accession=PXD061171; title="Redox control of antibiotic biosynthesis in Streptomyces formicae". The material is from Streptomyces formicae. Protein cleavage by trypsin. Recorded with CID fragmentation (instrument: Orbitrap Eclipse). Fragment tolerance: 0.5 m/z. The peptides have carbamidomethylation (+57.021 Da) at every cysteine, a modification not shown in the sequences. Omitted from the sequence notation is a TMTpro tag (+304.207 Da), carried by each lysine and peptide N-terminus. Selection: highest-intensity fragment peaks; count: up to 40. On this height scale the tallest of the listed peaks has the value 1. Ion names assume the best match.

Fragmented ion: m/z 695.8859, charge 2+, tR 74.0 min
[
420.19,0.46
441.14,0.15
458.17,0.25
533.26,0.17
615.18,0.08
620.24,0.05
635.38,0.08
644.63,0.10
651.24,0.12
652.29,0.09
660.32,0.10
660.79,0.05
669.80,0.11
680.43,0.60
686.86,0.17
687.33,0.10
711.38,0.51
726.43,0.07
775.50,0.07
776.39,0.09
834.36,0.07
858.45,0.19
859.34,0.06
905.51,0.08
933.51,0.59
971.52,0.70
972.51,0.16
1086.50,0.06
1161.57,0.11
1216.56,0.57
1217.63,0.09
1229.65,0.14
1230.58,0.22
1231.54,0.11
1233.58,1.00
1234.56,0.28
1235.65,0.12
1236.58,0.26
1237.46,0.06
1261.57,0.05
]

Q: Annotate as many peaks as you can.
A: 458.17 = y4; 711.38 = y7 +PGV; 858.45 = y8 +F; 971.52 = y9 +L; 420.19 = b1 +D; 533.26 = b2 +L; 680.43 = b3 +F; 834.36 = b5 +PG; 933.51 = b6 +V; 1216.56 = b9 +PAD; 441.14 = y4-NH3; 905.51 = a6; 686.86 = parent-H2O^2; 859.34 = y8 isotope; 972.51 = y9 isotope; 1217.63 = b9 isotope

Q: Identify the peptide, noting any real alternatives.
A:
* DLFPGVPADR (near certain, 99%)

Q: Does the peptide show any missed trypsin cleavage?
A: Zero missed sites.

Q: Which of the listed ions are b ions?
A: b1, b2, b3, b5, b6 and b9.

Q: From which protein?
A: Hydrolase, putative (KY5_6755c, A0A291QJZ1), residues 200 to 209.

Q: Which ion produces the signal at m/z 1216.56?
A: mz=1216.56; ion=b9; description=the first 9 residues (DLFPGVPAD), charge 1+